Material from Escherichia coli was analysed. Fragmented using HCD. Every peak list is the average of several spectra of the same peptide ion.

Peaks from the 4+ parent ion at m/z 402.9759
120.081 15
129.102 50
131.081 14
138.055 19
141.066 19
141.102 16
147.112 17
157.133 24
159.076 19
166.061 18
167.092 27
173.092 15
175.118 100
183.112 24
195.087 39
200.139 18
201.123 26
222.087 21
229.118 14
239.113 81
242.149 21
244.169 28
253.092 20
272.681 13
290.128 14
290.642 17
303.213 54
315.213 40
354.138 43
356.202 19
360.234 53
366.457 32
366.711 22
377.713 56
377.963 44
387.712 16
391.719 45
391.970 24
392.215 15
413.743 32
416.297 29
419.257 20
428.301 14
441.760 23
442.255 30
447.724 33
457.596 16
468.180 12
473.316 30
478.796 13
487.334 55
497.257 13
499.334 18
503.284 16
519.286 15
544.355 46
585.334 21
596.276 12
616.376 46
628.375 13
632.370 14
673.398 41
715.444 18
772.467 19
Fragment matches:
175.118	y1 +R
303.213	y2 +K
416.297	y3 +I
487.334	y4 +A
244.169	y4 2+
616.376	y5 +E
715.444	y6 +V
478.796	y8 2+ +LQ
628.375	y10 2+ +NK(+57.02)
419.257	y10 3+
457.596	y11 3+ +D
503.284	y12 3+ +H
377.713	y12 4+
239.113	b2 +TH
354.138	b3 +D
468.180	b4 +N
447.724	b7 2+ +K(+57.02)LQ
497.257	b8 2+ +V
200.139	y3-NH3 2+
413.743	y7-NH3 2+
377.963	y12 4+ iso1
Best candidate: THDNK(+57.02)LQVEAIKR
Match probability: 90%
Next best: THDNKLQVEAIK(+57.02)R - 5%
These differ only in where the modification sits.
Modifications: carbamidomethylation on K5
Formula: C68H117N23O22
Share of listed intensity explained: 42%
Bonds covered: 11 of 12
Protein: Aspartate carbamoyltransferase regulatory chain (pyrI, P0A7F3)
Residues whose order the peaks leave open: L6-Q7